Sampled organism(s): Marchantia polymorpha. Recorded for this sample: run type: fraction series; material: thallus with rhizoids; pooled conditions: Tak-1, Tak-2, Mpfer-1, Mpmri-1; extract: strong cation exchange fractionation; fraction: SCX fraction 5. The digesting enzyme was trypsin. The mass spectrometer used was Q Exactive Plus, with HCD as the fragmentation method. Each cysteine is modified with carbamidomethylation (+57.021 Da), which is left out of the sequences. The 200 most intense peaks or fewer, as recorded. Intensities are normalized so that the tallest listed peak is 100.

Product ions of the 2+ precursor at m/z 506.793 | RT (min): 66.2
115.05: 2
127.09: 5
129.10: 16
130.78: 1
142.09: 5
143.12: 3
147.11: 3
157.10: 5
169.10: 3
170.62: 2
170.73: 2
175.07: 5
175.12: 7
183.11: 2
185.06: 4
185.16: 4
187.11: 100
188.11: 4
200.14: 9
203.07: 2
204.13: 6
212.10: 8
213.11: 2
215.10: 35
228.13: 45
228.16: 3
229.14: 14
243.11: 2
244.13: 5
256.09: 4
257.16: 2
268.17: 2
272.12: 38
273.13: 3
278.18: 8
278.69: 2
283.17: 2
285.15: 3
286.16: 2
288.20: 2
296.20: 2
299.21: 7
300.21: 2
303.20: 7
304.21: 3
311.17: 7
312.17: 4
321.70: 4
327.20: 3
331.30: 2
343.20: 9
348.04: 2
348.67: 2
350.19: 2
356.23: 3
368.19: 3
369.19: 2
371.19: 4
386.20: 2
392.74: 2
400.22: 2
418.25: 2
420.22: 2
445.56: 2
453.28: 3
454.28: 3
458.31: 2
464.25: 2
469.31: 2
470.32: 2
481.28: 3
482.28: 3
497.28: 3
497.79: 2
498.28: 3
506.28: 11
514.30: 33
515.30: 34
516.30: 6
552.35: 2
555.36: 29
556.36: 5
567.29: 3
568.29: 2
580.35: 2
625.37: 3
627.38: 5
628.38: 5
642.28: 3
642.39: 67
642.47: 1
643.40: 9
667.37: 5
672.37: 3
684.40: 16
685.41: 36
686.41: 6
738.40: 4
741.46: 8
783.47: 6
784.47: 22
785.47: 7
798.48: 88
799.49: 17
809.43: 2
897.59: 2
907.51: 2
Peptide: DVGVSPGLLR, 0.99
Modified residues: none
Chemical formula: C44H77N13O14
Theoretical neutral mass: 1011.5713 Da
Share of listed intensity explained: 51%
Bonds covered: 7 of 9
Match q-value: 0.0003
From protein: peroxidase (AXG93_1847s1510, A0A176VIS0)
Taxon: Marchantia polymorpha
Order not shown by the fragments: D1-V2, G7-L8
Labelled peaks: 175.12 (y1 +R), 288.20 (y2 +L), 458.31 (y4 +GL), 555.36 (y5 +P), 278.18 (y5^2), 642.39 (y6 +S), 321.70 (y6^2), 741.46 (y7 +V), 798.48 (y8 +G), 215.10 (b2 +DV), 272.12 (b3 +G), 371.19 (b4 +V), 625.37 (y6-NH3), 187.11 (a2), 244.13 (a3), 343.20 (a4), 129.10 (int(VG-CO)), 157.10 (int(VG)), 268.17 (int(PGL)), 188.11 (a2 iso1), 273.13 (b3 iso1), 278.69 (y5^2 iso1), 556.36 (y5 iso1), 643.40 (y6 iso1), 799.49 (y8 iso1)
Further peaks fit a co-eluting peptide: GGIVGLPNVGK, charge 2, m/z 505.80; its peaks: 115.05 (b2), 147.11 (y1), 204.13 (y2), 228.13 (b3), 303.20 (y3), 327.20 (b4), 514.30 (y5), 627.38 (y6), 684.40 (y7), 783.47 (y8)